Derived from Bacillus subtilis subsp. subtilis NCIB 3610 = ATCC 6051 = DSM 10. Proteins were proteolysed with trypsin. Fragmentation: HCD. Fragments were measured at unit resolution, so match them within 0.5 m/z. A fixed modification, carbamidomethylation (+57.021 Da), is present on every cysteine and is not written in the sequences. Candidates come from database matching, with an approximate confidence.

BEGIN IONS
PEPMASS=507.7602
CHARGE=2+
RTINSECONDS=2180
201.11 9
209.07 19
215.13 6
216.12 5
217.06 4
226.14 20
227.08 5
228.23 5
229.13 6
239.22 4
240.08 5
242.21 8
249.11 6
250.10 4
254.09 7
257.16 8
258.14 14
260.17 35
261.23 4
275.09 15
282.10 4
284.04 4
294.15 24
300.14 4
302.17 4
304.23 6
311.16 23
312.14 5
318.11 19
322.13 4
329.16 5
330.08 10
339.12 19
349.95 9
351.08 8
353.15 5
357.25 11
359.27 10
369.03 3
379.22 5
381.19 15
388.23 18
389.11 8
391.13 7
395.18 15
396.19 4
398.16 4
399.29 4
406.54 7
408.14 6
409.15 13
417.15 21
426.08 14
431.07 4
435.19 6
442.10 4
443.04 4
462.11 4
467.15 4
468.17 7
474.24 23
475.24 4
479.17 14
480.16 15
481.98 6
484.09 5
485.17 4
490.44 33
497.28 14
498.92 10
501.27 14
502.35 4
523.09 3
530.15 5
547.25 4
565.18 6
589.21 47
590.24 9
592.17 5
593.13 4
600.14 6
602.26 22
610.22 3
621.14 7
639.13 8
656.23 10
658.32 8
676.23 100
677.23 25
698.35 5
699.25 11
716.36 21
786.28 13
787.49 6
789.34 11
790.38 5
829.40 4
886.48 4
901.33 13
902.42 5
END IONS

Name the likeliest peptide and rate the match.
[Gln->pyro-Glu]-QNLSDDVIK
Probability: 0.99

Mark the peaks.
676.23 -> y6; 589.21 -> y5; 260.17 -> y2; 677.23 -> y6 M+1; 311.16 -> a3; 474.24 -> y4; 226.14 -> b2; 209.07 -> b2-NH3; 339.12 -> b3; 395.18 -> y7 2+; 426.08 -> b4; 409.15 -> b4-NH3; 789.34 -> y7; 498.92 -> prec-H2O 2+; 656.23 -> b6; 359.27 -> y3; 590.24 -> y5 M+1; 639.13 -> b6-NH3; 658.32 -> y6-H2O; 408.14 -> b4-H2O; 790.38 -> y7 M+1; 475.24 -> y4 M+1; 322.13 -> b3-NH3; 523.09 -> b5-H2O

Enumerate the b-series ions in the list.
b2, b3, b4 and b6.

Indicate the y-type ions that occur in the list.
y2, y3, y4, y5, y6 and y7.